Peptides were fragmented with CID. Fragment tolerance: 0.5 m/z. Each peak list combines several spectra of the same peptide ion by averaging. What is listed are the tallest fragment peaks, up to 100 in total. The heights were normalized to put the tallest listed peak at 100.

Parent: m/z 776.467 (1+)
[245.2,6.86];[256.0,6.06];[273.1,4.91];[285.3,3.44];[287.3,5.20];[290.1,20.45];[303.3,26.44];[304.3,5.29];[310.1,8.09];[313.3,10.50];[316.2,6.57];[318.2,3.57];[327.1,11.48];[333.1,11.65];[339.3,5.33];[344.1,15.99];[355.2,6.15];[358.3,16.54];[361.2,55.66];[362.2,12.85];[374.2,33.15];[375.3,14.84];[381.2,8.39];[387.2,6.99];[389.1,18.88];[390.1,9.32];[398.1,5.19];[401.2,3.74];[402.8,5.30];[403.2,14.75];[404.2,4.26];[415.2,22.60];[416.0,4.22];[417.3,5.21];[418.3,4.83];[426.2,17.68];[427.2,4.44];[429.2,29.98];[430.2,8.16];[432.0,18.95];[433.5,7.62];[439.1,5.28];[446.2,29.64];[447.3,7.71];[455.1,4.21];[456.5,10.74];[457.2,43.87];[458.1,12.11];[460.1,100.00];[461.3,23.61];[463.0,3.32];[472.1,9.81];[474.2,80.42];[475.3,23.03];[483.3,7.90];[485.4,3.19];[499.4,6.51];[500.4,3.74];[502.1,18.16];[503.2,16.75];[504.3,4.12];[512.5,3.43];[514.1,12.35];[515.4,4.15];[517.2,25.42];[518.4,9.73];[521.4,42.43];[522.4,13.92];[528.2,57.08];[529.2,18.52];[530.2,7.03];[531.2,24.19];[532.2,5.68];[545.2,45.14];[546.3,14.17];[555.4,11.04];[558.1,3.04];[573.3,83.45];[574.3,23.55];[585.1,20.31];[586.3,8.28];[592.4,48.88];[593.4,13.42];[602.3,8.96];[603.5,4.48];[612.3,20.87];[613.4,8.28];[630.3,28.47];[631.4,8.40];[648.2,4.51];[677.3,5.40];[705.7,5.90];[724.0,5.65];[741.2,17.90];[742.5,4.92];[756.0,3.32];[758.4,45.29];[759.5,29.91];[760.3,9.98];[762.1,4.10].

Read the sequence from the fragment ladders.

Precursor: m/z 776.467; charge: 1+; neutral mass: 775.460 Da.

Start at 19.018 (water plus a proton) and follow the y series from the C-terminus:
y(n) 374.2: +355.2 = residues not identified by this step
y(n) 521.4: +147.2 = F
y(n) 592.4: +71.0 = A
Intact peptide (MH+) less the final y ion: 184.1 = possibly A + L/I, or P + S (order not shown)

b fragments, read from the N-terminus, starting with one proton (1.007):
b(n) 403.2: +402.2 = residues not identified by this step
b(n) 474.2: +71.0 = A
b(n) 573.3: +99.1 = V
b(n) 630.3: +57.0 = G
Between the last b ion and the whole peptide (MH+ - H2O): 128.2 = K/Q

These steps get as far as [184.1 Da]AFAVG(K/Q), leaving the gaps open.

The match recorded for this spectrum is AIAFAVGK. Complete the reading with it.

- AI: calculated 184.121, observed 184.1
Whole peptide: calculated 775.459 Da, measured 775.460.

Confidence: very strong, 99%
Peak annotations: y4 374.2, y5 521.4, y6 592.4, b4 403.2, b5 474.2, b6 573.3, b7 630.3, b5-NH3 457.2, b7-H2O 612.3, a5 446.2, a6 545.2, a7 602.3, p-H2O 758.4, b4 isotope 404.2, b5-NH3 isotope 458.1, b5 isotope 475.3, y5 isotope 522.4, b6 isotope 574.3, y6 isotope 593.4, b7-H2O isotope 613.4, b7 isotope 631.4